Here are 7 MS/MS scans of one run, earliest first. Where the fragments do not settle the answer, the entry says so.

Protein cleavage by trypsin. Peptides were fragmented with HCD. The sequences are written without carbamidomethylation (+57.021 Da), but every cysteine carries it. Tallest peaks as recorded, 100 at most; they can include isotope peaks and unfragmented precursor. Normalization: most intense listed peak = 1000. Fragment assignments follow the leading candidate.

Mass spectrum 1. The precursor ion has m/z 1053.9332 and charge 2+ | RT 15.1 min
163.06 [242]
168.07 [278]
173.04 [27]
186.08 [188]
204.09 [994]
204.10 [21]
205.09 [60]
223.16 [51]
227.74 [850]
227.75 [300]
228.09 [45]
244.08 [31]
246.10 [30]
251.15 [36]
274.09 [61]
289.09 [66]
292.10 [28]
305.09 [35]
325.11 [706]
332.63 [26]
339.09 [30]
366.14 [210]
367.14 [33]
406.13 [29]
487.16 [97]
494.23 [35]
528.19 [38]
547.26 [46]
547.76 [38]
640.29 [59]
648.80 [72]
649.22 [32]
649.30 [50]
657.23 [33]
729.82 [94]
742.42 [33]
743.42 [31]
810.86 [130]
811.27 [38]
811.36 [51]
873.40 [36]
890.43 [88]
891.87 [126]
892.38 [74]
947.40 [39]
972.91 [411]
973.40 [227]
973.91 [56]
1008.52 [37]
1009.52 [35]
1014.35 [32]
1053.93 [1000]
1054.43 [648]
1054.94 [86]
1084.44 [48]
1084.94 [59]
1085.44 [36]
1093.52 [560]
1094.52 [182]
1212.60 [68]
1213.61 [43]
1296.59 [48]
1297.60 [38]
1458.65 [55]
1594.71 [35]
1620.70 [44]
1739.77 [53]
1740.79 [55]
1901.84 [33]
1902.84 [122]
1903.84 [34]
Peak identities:
m/z 640.29: y5
m/z 251.15: b2
m/z 494.23: b4
m/z 223.16: a2
m/z 168.07: HexNAc-2H2O
m/z 186.08: HexNAc-H2O
m/z 204.09: HexNAc
m/z 366.14: HexHexNAc
m/z 528.19: Hex2HexNAc
m/z 547.26: Y1++
m/z 648.80: Y2++
m/z 729.82: Y3++
m/z 810.86: Y4++
m/z 890.43: Y0
m/z 891.87: Y5++
m/z 1093.52: Y1
m/z 1296.59: Y2
m/z 1458.65: Y3
m/z 1620.70: Y4
m/z 1053.93: parent++
m/z 205.09: HexNAc M+1
m/z 367.14: HexHexNAc M+1
m/z 547.76: Y1++ M+1
m/z 649.30: Y2++ M+1
m/z 811.36: Y4++ M+1
m/z 892.38: Y5++ M+1
m/z 1054.43: parent++ M+1
m/z 1054.94: parent++ M+2
m/z 1094.52: Y1 M+1
m/z 1297.60: Y2 M+1
Match: HINESYK, glycosylated (about 1216 Da of glycan, composition uncertain) (90%)

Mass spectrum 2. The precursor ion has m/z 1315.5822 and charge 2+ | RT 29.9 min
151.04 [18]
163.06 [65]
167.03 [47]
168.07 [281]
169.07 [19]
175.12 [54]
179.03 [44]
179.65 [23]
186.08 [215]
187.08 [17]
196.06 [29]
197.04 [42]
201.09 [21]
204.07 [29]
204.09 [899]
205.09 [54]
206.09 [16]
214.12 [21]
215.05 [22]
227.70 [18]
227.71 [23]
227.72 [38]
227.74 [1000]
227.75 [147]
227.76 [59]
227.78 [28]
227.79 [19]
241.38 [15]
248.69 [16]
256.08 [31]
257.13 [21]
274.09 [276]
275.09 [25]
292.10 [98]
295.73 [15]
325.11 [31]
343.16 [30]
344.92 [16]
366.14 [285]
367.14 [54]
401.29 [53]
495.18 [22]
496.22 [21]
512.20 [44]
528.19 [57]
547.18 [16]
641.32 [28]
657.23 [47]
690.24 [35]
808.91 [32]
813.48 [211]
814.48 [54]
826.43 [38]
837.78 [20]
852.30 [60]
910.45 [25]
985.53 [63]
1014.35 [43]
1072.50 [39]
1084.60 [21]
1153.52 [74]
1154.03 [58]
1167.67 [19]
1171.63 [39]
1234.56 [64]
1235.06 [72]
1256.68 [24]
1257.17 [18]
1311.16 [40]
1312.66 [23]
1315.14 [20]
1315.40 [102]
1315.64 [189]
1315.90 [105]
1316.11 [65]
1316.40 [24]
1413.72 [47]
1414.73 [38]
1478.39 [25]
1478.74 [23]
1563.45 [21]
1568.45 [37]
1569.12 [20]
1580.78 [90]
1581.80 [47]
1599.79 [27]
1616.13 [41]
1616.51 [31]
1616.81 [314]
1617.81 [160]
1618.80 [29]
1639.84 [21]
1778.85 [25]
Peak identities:
m/z 175.12: y1
m/z 401.29: y3
m/z 813.48: y7
m/z 985.53: y9
m/z 1084.60: y10
m/z 1171.63: y11
m/z 168.07: HexNAc-2H2O
m/z 186.08: HexNAc-H2O
m/z 204.09: HexNAc
m/z 366.14: HexHexNAc
m/z 528.19: Hex2HexNAc
m/z 808.91: Y1++
m/z 910.45: Y2++
m/z 1072.50: Y4++
m/z 1153.52: Y5++
m/z 1413.72: Y0
m/z 1616.81: Y1
m/z 169.07: HexNAc-2H2O M+1
m/z 187.08: HexNAc-H2O M+1
m/z 205.09: HexNAc M+1
m/z 206.09: HexNAc M+2
m/z 367.14: HexHexNAc M+1
m/z 814.48: y7 M+1
m/z 1154.03: Y5++ M+1
m/z 1414.73: Y0 M+1
m/z 1617.81: Y1 M+1
m/z 1618.80: Y1 M+2
Match: NQSVGDPTVDLIR, glycosylated (about 1216 Da of glycan, composition uncertain) (90%)

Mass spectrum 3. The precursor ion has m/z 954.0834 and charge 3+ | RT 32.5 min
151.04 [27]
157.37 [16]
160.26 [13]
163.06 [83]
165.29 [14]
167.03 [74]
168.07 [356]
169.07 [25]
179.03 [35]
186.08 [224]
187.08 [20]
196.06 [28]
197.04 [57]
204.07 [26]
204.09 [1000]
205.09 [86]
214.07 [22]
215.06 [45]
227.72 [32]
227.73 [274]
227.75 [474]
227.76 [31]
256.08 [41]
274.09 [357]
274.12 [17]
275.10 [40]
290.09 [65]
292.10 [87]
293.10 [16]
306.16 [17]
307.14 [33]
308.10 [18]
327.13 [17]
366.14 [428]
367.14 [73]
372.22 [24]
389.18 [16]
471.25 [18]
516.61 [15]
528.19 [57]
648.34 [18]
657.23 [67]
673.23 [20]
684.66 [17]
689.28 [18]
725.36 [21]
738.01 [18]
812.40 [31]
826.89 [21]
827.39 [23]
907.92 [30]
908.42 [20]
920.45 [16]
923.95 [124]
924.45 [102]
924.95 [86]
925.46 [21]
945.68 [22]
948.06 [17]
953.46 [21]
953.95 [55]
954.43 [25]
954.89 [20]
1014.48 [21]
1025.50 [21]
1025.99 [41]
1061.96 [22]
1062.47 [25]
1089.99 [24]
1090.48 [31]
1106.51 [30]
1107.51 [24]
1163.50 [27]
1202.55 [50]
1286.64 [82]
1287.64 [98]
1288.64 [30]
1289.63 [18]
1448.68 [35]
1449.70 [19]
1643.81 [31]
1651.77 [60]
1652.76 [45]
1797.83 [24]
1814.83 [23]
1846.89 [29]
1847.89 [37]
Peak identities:
m/z 307.14: y2
m/z 725.36: y6
m/z 812.40: y7
m/z 1014.48: y9
m/z 1202.55: y11
m/z 389.18: y3-NH3
m/z 168.07: HexNAc-2H2O
m/z 186.08: HexNAc-H2O
m/z 204.09: HexNAc
m/z 366.14: HexHexNAc
m/z 528.19: Hex2HexNAc
m/z 738.01: Y3+++
m/z 923.95: Y1++
m/z 1025.50: Y2++
m/z 1106.51: Y3++
m/z 1643.81: Y0
m/z 1846.89: Y1
m/z 169.07: HexNAc-2H2O M+1
m/z 187.08: HexNAc-H2O M+1
m/z 205.09: HexNAc M+1
m/z 367.14: HexHexNAc M+1
m/z 924.45: Y1++ M+1
m/z 924.95: Y1++ M+2
m/z 925.46: Y1++ M+3
m/z 1025.99: Y2++ M+1
m/z 1847.89: Y1 M+1
Match: LTNISTAMSGVYVCK plus an N-glycan near 1216 Da; its composition is open (90%)

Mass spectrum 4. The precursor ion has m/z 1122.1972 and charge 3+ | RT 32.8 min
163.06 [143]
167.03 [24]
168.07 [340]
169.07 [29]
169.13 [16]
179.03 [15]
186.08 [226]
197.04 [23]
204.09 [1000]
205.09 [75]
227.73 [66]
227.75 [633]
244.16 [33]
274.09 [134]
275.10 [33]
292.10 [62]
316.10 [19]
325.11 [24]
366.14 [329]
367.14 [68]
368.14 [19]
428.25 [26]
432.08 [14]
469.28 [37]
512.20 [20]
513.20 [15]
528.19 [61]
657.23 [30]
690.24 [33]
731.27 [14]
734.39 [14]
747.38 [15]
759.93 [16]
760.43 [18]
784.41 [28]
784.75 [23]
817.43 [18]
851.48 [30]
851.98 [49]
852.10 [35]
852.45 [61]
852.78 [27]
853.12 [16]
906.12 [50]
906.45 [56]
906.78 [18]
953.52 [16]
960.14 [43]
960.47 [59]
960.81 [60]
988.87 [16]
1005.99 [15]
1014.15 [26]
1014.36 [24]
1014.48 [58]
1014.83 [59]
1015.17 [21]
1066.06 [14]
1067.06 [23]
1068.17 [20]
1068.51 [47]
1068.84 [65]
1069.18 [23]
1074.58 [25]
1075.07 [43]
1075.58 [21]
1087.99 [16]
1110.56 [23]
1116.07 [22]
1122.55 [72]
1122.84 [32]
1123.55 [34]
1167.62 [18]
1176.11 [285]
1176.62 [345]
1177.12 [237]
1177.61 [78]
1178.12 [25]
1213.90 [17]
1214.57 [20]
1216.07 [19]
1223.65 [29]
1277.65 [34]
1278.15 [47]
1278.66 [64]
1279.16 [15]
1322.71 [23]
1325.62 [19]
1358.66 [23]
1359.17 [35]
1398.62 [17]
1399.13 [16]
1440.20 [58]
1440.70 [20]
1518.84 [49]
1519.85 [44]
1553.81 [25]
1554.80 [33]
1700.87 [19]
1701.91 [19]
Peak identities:
m/z 244.16: y2
m/z 469.28: y4
m/z 734.39: y6
m/z 1110.56: y9
m/z 1223.65: y10
m/z 1322.71: y11
m/z 1518.84: y13
m/z 759.93: y13++
m/z 817.43: y14++
m/z 428.25: b4
m/z 852.45: y15-NH3++
m/z 168.07: HexNAc-2H2O
m/z 186.08: HexNAc-H2O
m/z 204.09: HexNAc
m/z 366.14: HexHexNAc
m/z 528.19: Hex2HexNAc
m/z 784.41: Y1+++
m/z 852.10: Y2+++
m/z 906.12: Y3+++
m/z 960.14: Y4+++
m/z 1014.15: Y5+++
m/z 1074.58: Y0++
m/z 1176.11: Y1++
m/z 1277.65: Y2++
m/z 1358.66: Y3++
m/z 169.07: HexNAc-2H2O M+1
m/z 205.09: HexNAc M+1
m/z 367.14: HexHexNAc M+1
m/z 368.14: HexHexNAc M+2
m/z 760.43: y13++ M+1
m/z 784.75: Y1+++ M+1
m/z 906.45: Y3+++ M+1
m/z 906.78: Y3+++ M+2
m/z 960.47: Y4+++ M+1
m/z 960.81: Y4+++ M+2
m/z 1014.48: Y5+++ M+1
m/z 1075.07: Y0++ M+1
m/z 1075.58: Y0++ M+2
m/z 1176.62: Y1++ M+1
m/z 1177.12: Y1++ M+2
m/z 1177.61: Y1++ M+3
m/z 1278.15: Y2++ M+1
m/z 1359.17: Y3++ M+1
m/z 1519.85: y13 M+1
Match: VTNLSDPVVLTFQHQPQPK carrying about 1216 Da of N-glycan of unsettled composition (90%)

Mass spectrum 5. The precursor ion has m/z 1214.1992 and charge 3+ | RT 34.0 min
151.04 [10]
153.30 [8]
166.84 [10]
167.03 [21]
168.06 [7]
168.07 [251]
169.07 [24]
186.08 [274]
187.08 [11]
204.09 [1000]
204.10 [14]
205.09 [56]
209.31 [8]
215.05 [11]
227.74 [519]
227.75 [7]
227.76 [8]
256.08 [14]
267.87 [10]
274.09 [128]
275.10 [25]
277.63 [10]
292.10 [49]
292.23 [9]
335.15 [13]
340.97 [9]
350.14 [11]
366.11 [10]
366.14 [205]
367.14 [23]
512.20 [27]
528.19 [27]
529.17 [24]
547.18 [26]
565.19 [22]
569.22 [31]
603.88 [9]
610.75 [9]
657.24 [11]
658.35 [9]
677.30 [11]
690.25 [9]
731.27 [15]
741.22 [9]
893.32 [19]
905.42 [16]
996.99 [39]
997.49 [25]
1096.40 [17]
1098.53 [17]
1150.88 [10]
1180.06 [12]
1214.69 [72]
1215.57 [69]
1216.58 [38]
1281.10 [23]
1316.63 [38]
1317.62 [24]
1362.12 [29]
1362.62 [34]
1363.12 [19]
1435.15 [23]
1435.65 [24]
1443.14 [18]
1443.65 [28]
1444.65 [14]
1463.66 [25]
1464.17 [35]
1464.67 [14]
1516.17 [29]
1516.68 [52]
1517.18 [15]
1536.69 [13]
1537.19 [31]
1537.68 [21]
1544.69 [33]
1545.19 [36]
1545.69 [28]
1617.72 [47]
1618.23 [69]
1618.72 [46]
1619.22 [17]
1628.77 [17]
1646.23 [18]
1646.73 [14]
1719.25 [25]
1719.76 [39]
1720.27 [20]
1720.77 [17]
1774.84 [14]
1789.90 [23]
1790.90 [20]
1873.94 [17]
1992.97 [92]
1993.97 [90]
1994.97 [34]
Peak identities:
m/z 335.15: y2
m/z 677.30: y5
m/z 905.42: y7
m/z 1316.63: y11
m/z 168.07: HexNAc-2H2O
m/z 186.08: HexNAc-H2O
m/z 204.09: HexNAc
m/z 366.14: HexHexNAc
m/z 512.20: HexHexNAcFuc
m/z 528.19: Hex2HexNAc
m/z 996.99: Y1++
m/z 1098.53: Y2++
m/z 1789.90: Y0
m/z 1992.97: Y1
m/z 169.07: HexNAc-2H2O M+1
m/z 187.08: HexNAc-H2O M+1
m/z 205.09: HexNAc M+1
m/z 367.14: HexHexNAc M+1
m/z 997.49: Y1++ M+1
m/z 1317.62: y11 M+1
m/z 1790.90: Y0 M+1
m/z 1993.97: Y1 M+1
m/z 1994.97: Y1 M+2
Match: FLNVTPNVEVNVECR, glycosylated (about 1851 Da of glycan, composition uncertain) (90%)

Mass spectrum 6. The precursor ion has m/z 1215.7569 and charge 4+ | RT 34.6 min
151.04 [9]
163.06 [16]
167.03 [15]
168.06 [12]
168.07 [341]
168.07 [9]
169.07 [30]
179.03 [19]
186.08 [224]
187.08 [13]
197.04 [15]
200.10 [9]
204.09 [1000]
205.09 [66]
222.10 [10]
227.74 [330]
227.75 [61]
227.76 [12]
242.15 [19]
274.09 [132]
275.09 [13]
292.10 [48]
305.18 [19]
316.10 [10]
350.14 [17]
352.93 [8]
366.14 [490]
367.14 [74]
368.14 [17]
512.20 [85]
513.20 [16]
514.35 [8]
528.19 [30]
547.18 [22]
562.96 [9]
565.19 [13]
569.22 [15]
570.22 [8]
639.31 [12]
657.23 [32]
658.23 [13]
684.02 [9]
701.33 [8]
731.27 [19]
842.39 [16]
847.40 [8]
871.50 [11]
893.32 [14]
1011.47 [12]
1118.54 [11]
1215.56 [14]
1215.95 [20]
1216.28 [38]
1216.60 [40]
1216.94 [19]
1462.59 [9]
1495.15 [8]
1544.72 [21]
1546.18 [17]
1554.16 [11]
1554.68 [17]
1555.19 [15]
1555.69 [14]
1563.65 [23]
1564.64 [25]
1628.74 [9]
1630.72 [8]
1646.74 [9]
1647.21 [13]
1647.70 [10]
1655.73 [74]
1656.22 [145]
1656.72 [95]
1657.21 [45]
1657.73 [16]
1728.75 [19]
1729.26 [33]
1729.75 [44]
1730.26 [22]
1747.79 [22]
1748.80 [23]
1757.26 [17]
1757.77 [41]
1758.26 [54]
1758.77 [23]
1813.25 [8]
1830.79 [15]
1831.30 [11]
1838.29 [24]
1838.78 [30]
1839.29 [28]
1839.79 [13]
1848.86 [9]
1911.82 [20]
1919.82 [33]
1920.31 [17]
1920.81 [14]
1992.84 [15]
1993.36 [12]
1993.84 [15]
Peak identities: -
Match: no peptide assigned

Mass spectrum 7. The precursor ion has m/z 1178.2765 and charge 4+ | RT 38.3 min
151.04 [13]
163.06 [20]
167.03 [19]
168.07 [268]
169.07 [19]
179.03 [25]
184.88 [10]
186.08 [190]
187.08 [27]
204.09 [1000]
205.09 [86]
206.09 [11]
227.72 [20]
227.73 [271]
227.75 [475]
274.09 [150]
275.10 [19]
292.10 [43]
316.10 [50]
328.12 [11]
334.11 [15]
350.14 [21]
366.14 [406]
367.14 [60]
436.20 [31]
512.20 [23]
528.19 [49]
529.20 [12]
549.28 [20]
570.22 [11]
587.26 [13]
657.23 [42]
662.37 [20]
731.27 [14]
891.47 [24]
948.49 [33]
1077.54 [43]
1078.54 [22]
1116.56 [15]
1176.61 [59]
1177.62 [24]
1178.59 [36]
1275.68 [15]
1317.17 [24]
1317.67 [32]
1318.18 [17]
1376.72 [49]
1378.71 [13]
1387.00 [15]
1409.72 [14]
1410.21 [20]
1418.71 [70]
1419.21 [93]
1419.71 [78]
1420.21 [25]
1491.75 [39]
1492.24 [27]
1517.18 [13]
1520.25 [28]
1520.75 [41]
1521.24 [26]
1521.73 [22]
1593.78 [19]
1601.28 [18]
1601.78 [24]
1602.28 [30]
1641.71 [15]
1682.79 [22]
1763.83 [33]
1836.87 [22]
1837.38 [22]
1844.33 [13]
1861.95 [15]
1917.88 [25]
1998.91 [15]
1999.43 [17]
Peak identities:
m/z 436.20: y3
m/z 549.28: y4
m/z 662.37: y5
m/z 891.47: y8
m/z 948.49: y9
m/z 1077.54: y10
m/z 1176.61: y11
m/z 1275.68: y12
m/z 1376.72: y13
m/z 587.26: b6-H2O
m/z 168.07: HexNAc-2H2O
m/z 186.08: HexNAc-H2O
m/z 204.09: HexNAc
m/z 366.14: HexHexNAc
m/z 512.20: HexHexNAcFuc
m/z 528.19: Hex2HexNAc
m/z 1317.17: Y0++
m/z 1418.71: Y1++
m/z 1491.75: Y1+Fuc++
m/z 1520.25: Y2++
m/z 1601.28: Y3++
m/z 169.07: HexNAc-2H2O M+1
m/z 187.08: HexNAc-H2O M+1
m/z 205.09: HexNAc M+1
m/z 206.09: HexNAc M+2
m/z 367.14: HexHexNAc M+1
m/z 529.20: Hex2HexNAc M+1
m/z 1078.54: y10 M+1
m/z 1317.67: Y0++ M+1
m/z 1318.18: Y0++ M+2
m/z 1419.21: Y1++ M+1
m/z 1419.71: Y1++ M+2
m/z 1420.21: Y1++ M+3
m/z 1492.24: Y1+Fuc++ M+1
m/z 1520.75: Y2++ M+1
m/z 1521.24: Y2++ M+2
m/z 1521.73: Y2++ M+3
m/z 1601.78: Y3++ M+1
m/z 1602.28: Y3++ M+2
Match: GSQGQFPLTQNVTVVEGGTAILTCR carrying about 2077 Da of N-glycan of unsettled composition (90%)